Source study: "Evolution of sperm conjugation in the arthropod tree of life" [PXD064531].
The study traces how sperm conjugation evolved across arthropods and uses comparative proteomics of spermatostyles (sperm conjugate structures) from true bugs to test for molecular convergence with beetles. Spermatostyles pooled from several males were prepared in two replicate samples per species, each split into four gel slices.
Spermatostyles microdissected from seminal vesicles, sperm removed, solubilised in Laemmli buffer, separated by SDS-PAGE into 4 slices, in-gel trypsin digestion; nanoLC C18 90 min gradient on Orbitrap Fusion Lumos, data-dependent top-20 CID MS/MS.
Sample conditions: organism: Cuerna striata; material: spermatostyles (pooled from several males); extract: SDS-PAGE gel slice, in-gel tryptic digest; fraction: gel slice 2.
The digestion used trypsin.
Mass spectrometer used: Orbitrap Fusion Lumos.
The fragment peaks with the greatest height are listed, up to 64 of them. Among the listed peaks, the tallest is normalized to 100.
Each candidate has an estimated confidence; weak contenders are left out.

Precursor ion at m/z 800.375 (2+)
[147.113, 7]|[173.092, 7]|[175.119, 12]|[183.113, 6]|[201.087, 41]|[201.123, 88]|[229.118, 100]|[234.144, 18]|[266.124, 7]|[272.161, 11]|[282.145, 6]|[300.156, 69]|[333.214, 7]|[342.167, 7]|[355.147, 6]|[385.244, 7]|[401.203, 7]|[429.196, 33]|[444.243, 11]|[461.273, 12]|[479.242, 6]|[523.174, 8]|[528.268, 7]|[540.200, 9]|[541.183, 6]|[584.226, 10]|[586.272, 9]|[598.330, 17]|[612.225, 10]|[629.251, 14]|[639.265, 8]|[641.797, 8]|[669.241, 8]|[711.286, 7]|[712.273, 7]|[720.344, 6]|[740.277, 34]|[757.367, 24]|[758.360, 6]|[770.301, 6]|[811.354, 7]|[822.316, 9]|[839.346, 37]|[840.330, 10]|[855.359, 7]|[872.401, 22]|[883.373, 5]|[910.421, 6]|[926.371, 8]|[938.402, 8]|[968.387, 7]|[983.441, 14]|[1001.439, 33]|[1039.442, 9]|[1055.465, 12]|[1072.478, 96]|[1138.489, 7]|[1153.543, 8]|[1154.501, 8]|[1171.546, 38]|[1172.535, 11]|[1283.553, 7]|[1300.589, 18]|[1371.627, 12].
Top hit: DLAEVAEC(+57.02)NHQVSK
Probability correct: 0.99
PTMs: carbamidomethylation on C8
Bonds covered: 11 of 13
Observed mass: 1598.735 Da
Peak assignments:
[147.113, 7] = y1|[173.092, 7] = AE-CO internal|[175.119, 12] = ?|[183.113, 6] = ?|[201.087, 41] = AE internal|[201.123, 88] = a2|[229.118, 100] = b2|[234.144, 18] = y2|[266.124, 7] = HQ internal|[272.161, 11] = a3|[282.145, 6] = b3-H2O|[300.156, 69] = b3|[333.214, 7] = y3|[342.167, 7] = ?|[355.147, 6] = ?|[385.244, 7] = ?|[401.203, 7] = a4|[429.196, 33] = b4|[444.243, 11] = y4-NH3|[461.273, 12] = y4|[479.242, 6] = ?|[523.174, 8] = ?|[528.268, 7] = b5|[540.200, 9] = C(+57.02)NHQ internal|[541.183, 6] = EC(+57.02)NH internal|[584.226, 10] = ?|[586.272, 9] = y10++|[598.330, 17] = y5|[612.225, 10] = ?|[629.251, 14] = ?|[639.265, 8] = ?|[641.797, 8] = y11-H2O++|[669.241, 8] = ?|[711.286, 7] = ?|[712.273, 7] = ?|[720.344, 6] = ?|[740.277, 34] = ?|[757.367, 24] = ?|[758.360, 6] = ?|[770.301, 6] = ?|[811.354, 7] = ?|[822.316, 9] = ?|[839.346, 37] = ?|[840.330, 10] = ?|[855.359, 7] = ?|[872.401, 22] = y7|[883.373, 5] = ?|[910.421, 6] = ?|[926.371, 8] = ?|[938.402, 8] = ?|[968.387, 7] = ?|[983.441, 14] = y8-H2O|[1001.439, 33] = y8|[1039.442, 9] = ?|[1055.465, 12] = y9-NH3|[1072.478, 96] = y9|[1138.489, 7] = ?|[1153.543, 8] = y10-H2O|[1154.501, 8] = ?|[1171.546, 38] = y10|[1172.535, 11] = ?|[1283.553, 7] = y11-NH3|[1300.589, 18] = y11|[1371.627, 12] = y12.